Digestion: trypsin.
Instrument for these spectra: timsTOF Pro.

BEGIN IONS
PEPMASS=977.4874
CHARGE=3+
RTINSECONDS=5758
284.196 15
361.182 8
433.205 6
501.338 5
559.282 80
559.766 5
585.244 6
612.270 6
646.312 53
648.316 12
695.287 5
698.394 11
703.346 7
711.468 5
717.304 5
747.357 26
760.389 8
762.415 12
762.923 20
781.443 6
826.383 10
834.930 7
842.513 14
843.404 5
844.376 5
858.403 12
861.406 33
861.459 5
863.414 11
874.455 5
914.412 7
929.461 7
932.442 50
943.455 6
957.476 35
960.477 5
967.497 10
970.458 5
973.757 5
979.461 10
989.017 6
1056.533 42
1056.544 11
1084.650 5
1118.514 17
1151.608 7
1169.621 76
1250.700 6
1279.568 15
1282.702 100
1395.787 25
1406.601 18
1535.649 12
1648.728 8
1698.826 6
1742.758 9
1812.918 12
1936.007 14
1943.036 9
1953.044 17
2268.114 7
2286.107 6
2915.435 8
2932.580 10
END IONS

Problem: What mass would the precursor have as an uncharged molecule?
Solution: It is 2929.440 Da, since (m/z − 1.00728) × 3 gives that value.

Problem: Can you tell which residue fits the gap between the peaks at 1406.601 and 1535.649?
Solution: Between the peaks lies a gap of 129.048, matching glutamate (E), for which the residue mass is 129.043.

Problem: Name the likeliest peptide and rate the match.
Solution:
#1 ILGM(ox)TDPNVVLILEQC(cam)WANTSPTGER (confidence 99%)

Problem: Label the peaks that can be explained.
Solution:
m/z 361.182: y3
m/z 559.282: y5
m/z 646.312: y6
m/z 747.357: y7
m/z 861.406: y8
m/z 932.442: y9
m/z 1118.514: y10
m/z 559.766: y10^2
m/z 1406.601: y12
m/z 1535.649: y13
m/z 1648.728: y14
m/z 284.196: b3
m/z 858.403: b8
m/z 957.476: b9
m/z 1056.544: b10
m/z 1169.621: b11
m/z 1282.702: b12
m/z 1395.787: b13
m/z 1812.918: b16
m/z 843.404: y8-18
m/z 844.376: y8-17
m/z 695.287: y12-17^2
m/z 1151.608: b11-18
m/z 2268.114: b20-17

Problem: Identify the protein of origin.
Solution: Zona pellucida sperm-binding protein 4 (Q9I9M8, Oncorhynchus mykiss), residues 421 to 446 (not unique: other genes encoding it, 1).

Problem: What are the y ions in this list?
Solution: y3, y5, y6, y7, y8, y9, y10, y12, y13 and y14.

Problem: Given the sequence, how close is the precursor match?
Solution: Theory gives m/z 977.4844; the error is then +3.1 ppm.